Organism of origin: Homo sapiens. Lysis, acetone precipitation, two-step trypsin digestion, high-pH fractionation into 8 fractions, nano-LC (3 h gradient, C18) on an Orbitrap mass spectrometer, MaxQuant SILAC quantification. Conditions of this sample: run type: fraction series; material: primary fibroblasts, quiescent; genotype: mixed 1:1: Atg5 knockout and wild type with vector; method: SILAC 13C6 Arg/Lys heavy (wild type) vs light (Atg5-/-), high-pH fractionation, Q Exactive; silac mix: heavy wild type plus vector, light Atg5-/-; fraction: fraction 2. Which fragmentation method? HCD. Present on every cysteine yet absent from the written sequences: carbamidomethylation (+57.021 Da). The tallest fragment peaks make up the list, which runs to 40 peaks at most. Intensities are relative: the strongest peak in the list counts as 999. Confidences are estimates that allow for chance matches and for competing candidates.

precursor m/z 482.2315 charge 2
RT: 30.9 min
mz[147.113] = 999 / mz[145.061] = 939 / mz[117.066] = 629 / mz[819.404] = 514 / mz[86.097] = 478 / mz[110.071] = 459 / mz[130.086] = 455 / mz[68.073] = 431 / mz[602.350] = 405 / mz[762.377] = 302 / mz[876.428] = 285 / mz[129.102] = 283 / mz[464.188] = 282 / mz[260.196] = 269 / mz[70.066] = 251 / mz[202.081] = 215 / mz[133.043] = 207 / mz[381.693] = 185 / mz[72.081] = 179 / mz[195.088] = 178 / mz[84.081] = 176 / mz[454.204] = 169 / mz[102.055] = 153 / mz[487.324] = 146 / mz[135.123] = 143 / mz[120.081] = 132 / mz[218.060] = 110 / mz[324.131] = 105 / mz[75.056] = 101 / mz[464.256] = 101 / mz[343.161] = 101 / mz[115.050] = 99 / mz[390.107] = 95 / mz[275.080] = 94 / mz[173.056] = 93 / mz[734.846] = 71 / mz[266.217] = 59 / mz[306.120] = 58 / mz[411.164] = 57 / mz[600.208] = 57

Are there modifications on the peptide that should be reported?
No, nothing to report.

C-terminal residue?
Residue: lysine (K).

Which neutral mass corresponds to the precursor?
(m/z − 1.00728) × 2 = 962.448 Da.

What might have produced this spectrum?
SGGCDNLIK
ID confidence: high, 99%

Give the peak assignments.
84.081 -> Imm-K-NH3, 86.097 -> Imm-L/I, 115.050 -> internal GG, 117.066 -> a2+, 129.102 -> y1-H2O+, 130.086 -> y1-NH3+, 133.043 -> Imm-C(cam), 145.061 -> b2+, 147.113 -> y1+, 202.081 -> b3+, 218.060 -> internal GC, 260.196 -> y2+, 275.080 -> internal GGC, 343.161 -> internal DNL, 381.693 -> y6++, 390.107 -> internal CDN, 487.324 -> y4+, 602.350 -> y5+, 762.377 -> y6+, 819.404 -> y7+, 876.428 -> y8+

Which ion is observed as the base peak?
m/z 147.113 corresponds to y1+, i.e. the last residue (K), charge 1+.

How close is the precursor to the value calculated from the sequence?
Error -0.7 ppm vs. calculated m/z 482.2318.

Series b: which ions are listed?
b2 and b3.